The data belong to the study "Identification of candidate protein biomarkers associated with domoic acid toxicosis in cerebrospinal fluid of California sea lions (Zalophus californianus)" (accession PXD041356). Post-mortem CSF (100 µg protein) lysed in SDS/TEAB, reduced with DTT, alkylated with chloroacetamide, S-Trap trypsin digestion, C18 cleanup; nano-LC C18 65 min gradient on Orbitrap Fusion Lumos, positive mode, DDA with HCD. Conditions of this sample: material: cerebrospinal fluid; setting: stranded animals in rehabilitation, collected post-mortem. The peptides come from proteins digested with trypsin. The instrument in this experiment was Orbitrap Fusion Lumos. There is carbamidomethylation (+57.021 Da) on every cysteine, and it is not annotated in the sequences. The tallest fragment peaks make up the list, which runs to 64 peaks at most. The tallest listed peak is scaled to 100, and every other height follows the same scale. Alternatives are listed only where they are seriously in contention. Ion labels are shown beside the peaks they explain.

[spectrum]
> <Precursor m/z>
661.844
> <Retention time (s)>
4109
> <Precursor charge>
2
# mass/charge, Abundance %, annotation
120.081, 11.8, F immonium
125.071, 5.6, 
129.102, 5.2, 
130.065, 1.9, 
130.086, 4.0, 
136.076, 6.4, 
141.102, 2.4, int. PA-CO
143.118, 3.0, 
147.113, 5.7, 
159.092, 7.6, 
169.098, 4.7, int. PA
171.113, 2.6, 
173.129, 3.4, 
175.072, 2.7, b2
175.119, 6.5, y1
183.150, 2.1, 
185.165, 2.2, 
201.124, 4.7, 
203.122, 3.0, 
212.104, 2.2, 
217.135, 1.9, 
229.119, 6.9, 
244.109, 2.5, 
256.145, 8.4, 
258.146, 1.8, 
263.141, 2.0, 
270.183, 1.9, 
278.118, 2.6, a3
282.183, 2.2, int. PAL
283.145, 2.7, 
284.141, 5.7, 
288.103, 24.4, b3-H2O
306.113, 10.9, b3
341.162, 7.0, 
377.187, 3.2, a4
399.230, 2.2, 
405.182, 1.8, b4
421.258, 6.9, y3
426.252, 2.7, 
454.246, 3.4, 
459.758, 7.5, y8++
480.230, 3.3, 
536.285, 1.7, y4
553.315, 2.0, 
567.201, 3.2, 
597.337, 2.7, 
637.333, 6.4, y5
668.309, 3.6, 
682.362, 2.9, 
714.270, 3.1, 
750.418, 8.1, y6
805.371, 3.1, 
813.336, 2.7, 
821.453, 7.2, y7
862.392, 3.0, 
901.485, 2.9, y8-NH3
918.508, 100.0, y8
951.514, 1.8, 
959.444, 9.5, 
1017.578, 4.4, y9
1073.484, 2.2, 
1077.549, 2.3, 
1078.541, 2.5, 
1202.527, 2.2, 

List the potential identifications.
- SSMVPALTDFVR	0.99

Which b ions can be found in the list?
b2, b3 and b4.

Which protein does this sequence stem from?
Protein CutA (CUTA, A0A6J2DKX6), residues 127 to 138.

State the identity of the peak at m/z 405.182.
At m/z 405.182: b4, corresponding to the first 4 residues (SSMV), charge 1+.

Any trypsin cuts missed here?
No missed cleavages.